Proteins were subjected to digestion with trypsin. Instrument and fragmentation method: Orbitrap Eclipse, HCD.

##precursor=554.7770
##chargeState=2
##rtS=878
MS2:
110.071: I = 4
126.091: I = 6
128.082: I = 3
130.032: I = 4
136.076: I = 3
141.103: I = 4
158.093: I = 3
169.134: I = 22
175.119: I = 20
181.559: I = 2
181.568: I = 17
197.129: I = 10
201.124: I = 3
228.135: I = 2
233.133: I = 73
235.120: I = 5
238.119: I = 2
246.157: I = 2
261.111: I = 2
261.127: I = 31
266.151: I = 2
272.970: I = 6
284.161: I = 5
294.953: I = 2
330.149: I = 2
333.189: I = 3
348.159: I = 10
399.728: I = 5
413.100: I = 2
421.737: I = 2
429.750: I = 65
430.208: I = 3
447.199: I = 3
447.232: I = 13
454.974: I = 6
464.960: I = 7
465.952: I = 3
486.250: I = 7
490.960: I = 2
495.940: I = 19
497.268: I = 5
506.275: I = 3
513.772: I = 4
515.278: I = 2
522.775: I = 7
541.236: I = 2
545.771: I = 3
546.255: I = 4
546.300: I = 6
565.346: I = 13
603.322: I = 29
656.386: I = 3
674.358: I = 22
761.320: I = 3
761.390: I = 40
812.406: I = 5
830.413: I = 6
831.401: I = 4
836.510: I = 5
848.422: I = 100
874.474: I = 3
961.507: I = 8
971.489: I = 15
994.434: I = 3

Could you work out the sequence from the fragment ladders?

In neutral form, the 2+ precursor at m/z 554.7770 has a mass of 1107.539 Da.

Reading the y ions from the C-terminus, with water plus a proton (19.018) as the start:
y1 175.119: +156.101 = R
y2 246.157: +71.038 = A
y3 333.189: +87.032 = S
y4 447.232: +114.043 = N
y5 546.300: +99.068 = V
y6 603.322: +57.022 = G
y7 674.358: +71.036 = A
y8 761.390: +87.032 = S
y9 848.422: +87.032 = S
y10 961.507: +113.085 = L/I
From the final y ion to the whole peptide (MH+): 147.04 = M(+15.99)

We read the b series from the N-terminus, starting from a proton (1.007):
b2 261.127: +260.120 = a gap that could be L/I + M(+15.99), or P + Y
b3 348.159: +87.032 = S

The matched sequence, M(ox)LSSAGVNSAR, has a theoretical mass of 1107.534 Da. The ladders do not distinguish L from I.

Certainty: 99%
What each peak is:
- y9, 848.422
- a2, 233.133
- y8, 761.390
- b2, 261.127
- y6, 603.322
- y7, 674.358
- y1, 175.119
- y4, 447.232
- b2-CH4SO, 197.129
- b3, 348.159
- y10, 961.507
- prec-CH4SO++, 522.775
- y9-H2O, 830.413
- y5, 546.300
- b3-CH4SO, 284.161
- y9-NH3, 831.401
- y1-NH3, 158.093
- prec-H2O++, 545.771
- y4-NH3, 430.208
- y3, 333.189
- internal-LS, 201.124
- y2, 246.157
- internal-AGV, 228.135
- b3-H2O, 330.149